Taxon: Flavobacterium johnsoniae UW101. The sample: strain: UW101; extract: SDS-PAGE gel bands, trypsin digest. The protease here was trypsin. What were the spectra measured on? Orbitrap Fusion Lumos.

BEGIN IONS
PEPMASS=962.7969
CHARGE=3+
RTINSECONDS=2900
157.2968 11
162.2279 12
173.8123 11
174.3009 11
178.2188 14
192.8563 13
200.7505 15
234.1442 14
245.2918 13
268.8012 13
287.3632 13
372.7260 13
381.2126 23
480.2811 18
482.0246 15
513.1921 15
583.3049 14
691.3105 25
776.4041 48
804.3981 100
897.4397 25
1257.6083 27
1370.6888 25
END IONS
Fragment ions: 234.1442 y2 +SK | 381.2126 y3 +F | 480.2811 y4 +V | 897.4397 y8 | 1257.6083 y12 | 1370.6888 y13 +I | 691.3105 b6 | 804.3981 b7 +L | 776.4041 a7 | 513.1921 int PADDN
Candidates, best first:
1. RDAFSNLPADDNSLISSSVSGSWVFSK | high, 90%
Mods: none
Calculated mass: 2885.3832 Da
Error: -4.9 ppm
Matched intensity: 66%
Bond coverage: 8 of 26
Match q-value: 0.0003
From protein: SusC-like TonB-dependent receptor (Fjoh_0403, A5FMY7)
Position in protein: 656-682
Organism: Flavobacterium johnsoniae
Order not fixed by the main ion series: R1-N6, P8-L14, S16-V19, S20-W23, S26-K27